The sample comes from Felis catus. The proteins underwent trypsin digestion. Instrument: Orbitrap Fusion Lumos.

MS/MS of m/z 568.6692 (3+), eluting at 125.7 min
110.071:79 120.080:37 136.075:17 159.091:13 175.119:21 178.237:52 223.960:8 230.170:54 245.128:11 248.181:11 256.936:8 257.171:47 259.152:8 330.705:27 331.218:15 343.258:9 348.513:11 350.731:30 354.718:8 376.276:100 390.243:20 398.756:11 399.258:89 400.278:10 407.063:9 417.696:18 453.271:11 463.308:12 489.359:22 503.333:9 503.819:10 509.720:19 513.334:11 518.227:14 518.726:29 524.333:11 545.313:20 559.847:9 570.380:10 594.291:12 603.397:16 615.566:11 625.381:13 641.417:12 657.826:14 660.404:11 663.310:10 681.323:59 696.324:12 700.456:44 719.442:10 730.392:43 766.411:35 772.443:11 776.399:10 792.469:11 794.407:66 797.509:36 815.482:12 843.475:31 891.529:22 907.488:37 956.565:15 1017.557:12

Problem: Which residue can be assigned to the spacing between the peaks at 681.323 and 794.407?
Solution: A difference of 113.084 is observed; it matches leucine or isoleucine (L/I), residue mass 113.084.

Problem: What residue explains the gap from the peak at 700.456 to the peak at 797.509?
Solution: Observed difference: 97.053. Matching residue: proline (P). Residue mass: 97.053.

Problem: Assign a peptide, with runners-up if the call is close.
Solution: (+229.16)-FC(+57.02)GSILPPNIK(+229.16)
Estimated probability: 0.99

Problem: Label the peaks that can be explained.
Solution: y1 376.276, y2 489.359, y3 603.397, y4 700.456, y4 2+ 350.731, y5 797.509, y5 2+ 399.258, b3 594.291, b4 681.323, b5 794.407, b6 907.488, b4-H2O 663.310, b5-H2O 776.399, a5 766.411, imm(F) 120.080, tag ion 230.170

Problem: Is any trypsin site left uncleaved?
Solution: Missed sites: 0.

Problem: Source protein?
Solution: Cubilin (CUBN, A0ABI7YTC7), residues 3109 to 3119.

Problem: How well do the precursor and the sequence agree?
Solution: Calculated m/z 568.6688 implies an error of +0.7 ppm.